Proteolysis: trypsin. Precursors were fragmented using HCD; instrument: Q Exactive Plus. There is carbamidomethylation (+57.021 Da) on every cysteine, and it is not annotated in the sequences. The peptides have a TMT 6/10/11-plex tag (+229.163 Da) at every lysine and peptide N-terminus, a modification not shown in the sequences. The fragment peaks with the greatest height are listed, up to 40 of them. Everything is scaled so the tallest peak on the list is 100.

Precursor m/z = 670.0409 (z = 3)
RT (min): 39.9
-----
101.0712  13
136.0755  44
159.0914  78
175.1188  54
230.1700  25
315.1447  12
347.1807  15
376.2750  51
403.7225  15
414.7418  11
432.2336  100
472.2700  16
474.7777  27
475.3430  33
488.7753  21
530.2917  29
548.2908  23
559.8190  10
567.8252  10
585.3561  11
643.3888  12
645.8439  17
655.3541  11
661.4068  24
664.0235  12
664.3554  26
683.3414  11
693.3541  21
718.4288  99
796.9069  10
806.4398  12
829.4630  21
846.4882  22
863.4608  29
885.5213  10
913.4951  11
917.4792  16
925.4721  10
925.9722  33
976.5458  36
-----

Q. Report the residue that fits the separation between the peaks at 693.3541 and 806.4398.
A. They sit 113.0857 apart, and that matches leucine or isoleucine (L/I) (residue mass 113.0841).

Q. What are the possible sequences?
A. YHYLGLWQGGEVK, probability 99%

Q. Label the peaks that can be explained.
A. 376.2750 -> y(1); 475.3430 -> y(2); 661.4068 -> y(4); 718.4288 -> y(5); 846.4882 -> y(6); 530.2917 -> b(2); 693.3541 -> b(3); 347.1807 -> b(3)++; 806.4398 -> b(4); 403.7225 -> b(4)++; 863.4608 -> b(5); 432.2336 -> b(5)++; 976.5458 -> b(6); 488.7753 -> b(6)++; 645.8439 -> b(8)++; 829.4630 -> y(6)-NH3; 414.7418 -> y(6)-H2O++; 315.1447 -> int WQ; 101.0712 -> immonium Q; 136.0755 -> immonium Y; 159.0914 -> immonium W; 230.1700 -> tag ion

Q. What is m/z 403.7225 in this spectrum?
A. Peak at m/z 403.7225, assigned b(4)++: the first 4 residues (YHYL), charge 2+.

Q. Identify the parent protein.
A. Translocation protein TolB (DQK91_09460, A0A6P1ZGY7), residues 218 to 230.

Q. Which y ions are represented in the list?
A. y1, y2, y4, y5 and y6.

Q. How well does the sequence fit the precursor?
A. m/z calculated: 670.0401. Resulting error: +1.2 ppm.